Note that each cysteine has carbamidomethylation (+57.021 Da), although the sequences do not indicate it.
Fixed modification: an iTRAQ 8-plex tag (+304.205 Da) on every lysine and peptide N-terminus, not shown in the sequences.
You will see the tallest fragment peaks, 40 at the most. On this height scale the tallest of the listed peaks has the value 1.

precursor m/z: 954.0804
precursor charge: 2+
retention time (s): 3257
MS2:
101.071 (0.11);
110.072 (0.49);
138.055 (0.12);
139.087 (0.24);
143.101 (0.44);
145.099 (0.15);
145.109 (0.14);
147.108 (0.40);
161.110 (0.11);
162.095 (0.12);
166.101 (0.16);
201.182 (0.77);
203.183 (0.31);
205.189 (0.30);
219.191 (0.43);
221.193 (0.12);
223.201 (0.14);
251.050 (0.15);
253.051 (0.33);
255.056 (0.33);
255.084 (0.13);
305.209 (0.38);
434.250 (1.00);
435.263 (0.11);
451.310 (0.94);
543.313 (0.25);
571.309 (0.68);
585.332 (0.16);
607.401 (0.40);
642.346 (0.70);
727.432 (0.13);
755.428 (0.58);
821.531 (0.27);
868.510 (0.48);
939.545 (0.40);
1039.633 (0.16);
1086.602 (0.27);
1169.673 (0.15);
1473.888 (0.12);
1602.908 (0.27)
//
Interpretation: EHALLAFTLGVK
How sure: near certain
Other contenders: n/a
Mods: only the fixed ones | Elemental formula: C75[13C]14H147N21[15N]2O22 | Intensity explained: 55% | Bond coverage: 9 of 11 | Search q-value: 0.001 | Source protein: Elongation factor 1-alpha (EF-1a, F8QMS8) | Measured neutral mass: 1906.146 Da
Fragment matches:
434.250,b1
451.310,y1
642.346,b3
571.309,b2
755.428,b4
110.072,imm(H)
868.510,b5
607.401,y3
939.545,b6
305.209,cleaved tag
821.531,y5
543.313,a2
585.332,b8-H2O++
1039.633,y7
727.432,a4
1473.888,y11

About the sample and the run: The sample was digested using trypsin. The measurements were made on Q Exactive.